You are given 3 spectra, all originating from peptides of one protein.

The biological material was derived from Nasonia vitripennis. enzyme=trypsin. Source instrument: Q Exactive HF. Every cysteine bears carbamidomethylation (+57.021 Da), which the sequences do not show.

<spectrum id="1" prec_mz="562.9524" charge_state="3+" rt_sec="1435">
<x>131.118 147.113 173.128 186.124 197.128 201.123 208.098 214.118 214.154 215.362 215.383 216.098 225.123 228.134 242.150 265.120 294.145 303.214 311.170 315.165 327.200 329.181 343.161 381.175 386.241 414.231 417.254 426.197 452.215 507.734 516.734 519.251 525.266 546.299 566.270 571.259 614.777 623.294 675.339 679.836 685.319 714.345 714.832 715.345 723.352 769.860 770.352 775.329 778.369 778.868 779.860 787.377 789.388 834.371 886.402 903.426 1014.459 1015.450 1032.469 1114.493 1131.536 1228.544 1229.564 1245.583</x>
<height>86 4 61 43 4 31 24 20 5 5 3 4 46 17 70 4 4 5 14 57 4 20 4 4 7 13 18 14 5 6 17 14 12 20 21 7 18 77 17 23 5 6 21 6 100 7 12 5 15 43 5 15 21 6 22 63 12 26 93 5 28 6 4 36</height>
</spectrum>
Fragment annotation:
mz,ion
147.113,y1 +K
303.214,y2 +R
417.254,y3 +N
546.299,y4 +E
675.339,y5 +E
789.388,y6 +N
903.426,y7 +N
452.215,y7²⁺
1032.469,y8 +E
516.734,y8²⁺
1131.536,y9 +V
566.270,y9²⁺
1245.583,y10 +N
623.294,y10²⁺
679.836,y11²⁺ +I
723.352,y12²⁺ +S
787.377,y13²⁺ +Q
242.150,b2 +LQ
329.181,b3 +S
886.402,y7-NH3
1014.459,y8-H2O
1015.450,y8-NH3
507.734,y8-H2O²⁺
1228.544,y10-NH3
614.777,y10-NH3²⁺
714.345,y12-H2O²⁺
714.832,y12-NH3²⁺
778.369,y13-H2O²⁺
778.868,y13-NH3²⁺
225.123,b2-NH3
311.170,b3-H2O
214.154,a2
173.128,internal SI-CO
186.124,internal NV-CO
201.123,internal SI
214.118,internal NV
216.098,internal QS
228.134,internal IN
315.165,internal SIN
327.200,internal INV
343.161,internal NVE
414.231,internal SINV
Match: LQSINVENNEENRK
Certainty: near certain
Close rivals: none in contention

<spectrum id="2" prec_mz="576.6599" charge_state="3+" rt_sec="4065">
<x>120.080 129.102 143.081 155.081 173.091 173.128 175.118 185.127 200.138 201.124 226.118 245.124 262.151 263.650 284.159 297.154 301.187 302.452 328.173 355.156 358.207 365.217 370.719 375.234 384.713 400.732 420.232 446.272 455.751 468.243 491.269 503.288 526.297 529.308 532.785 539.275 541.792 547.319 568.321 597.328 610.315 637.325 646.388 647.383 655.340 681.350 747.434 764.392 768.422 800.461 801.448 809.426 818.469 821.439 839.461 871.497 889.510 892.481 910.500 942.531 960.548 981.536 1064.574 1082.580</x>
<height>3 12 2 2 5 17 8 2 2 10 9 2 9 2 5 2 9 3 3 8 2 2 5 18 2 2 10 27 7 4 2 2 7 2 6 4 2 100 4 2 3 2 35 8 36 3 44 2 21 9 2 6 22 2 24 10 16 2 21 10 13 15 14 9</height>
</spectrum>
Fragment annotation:
mz,ion
175.118,y1 +R
262.151,y2 +S
375.234,y3 +L
446.272,y4 +A
547.319,y5 +T
646.388,y6 +V
747.434,y7 +T
818.469,y8 +A
889.510,y9 +A
960.548,y10 +A
200.138,b2 +KA
301.187,b3 +T
526.297,b5 +PQ
263.650,b5²⁺
655.340,b6 +E
328.173,b6²⁺
768.422,b7 +I
384.713,b7²⁺
839.461,b8 +A
420.232,b8²⁺
910.500,b9 +A
455.751,b9²⁺
981.536,b10 +A
491.269,b10²⁺
1082.580,b11 +T
541.792,b11²⁺
245.124,y2-NH3
358.207,y3-NH3
529.308,y5-H2O
365.217,y7-H2O²⁺
800.461,y8-H2O
801.448,y8-NH3
400.732,y8-H2O²⁺
871.497,y9-H2O
942.531,y10-H2O
284.159,b3-NH3
637.325,b6-H2O
821.439,b8-H2O
892.481,b9-H2O
1064.574,b11-H2O
532.785,b11-H2O²⁺
143.081,internal AA
155.081,internal AT-H2O
173.091,internal AT
173.128,internal TV-CO
185.127,internal IA
201.124,internal TV
226.118,internal PQ
468.243,internal PQEI
610.315,internal PQEIAA
Match: KATPQEIAAATVTALSR
Certainty: near certain
Close rivals: none in contention

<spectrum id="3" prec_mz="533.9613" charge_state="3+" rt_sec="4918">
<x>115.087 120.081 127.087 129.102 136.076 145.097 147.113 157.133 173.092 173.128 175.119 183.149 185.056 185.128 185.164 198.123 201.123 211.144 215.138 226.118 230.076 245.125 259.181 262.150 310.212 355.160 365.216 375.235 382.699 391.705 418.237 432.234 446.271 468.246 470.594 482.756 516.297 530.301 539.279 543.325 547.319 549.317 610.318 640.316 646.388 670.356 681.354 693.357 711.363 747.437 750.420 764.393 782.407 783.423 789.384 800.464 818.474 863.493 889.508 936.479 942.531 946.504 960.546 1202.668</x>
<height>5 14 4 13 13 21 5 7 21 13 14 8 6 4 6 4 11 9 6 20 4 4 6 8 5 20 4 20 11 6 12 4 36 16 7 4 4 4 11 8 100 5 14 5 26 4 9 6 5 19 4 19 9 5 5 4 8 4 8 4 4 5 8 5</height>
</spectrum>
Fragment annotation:
mz,ion
175.119,y1 +R
262.150,y2 +S
375.235,y3 +L
446.271,y4 +A
547.319,y5 +T
646.388,y6 +V
747.437,y7 +T
818.474,y8 +A
889.508,y9 +A
960.546,y10 +A
1202.668,y12 +EI
173.092,b2 +AT
711.363,b7
782.407,b8 +A
245.125,y2-NH3
365.216,y7-H2O²⁺
800.464,y8-H2O
942.531,y10-H2O
693.357,b7-H2O
764.393,b8-H2O
936.479,b10-H2O
145.097,a2
157.133,internal IA-CO
173.128,internal TV-CO
185.128,internal IA
198.123,internal PQ-CO
201.123,internal TV
226.118,internal PQ
355.160,internal PQE
468.246,internal PQEI
539.279,internal PQEIA
610.318,internal PQEIAA
Match: ATPQEIAAATVTALSR
Certainty: near certain
Close rivals: none in contention

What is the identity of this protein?
Fructose-bisphosphate aldolase (100118253, A0A7M7Q3V4).

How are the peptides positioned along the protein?
LQSINVENNEENRK (45-58), KATPQEIAAATVTALSR (245-261), ATPQEIAAATVTALSR (246-261).

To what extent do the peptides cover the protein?
31 of 366 residues covered (8%).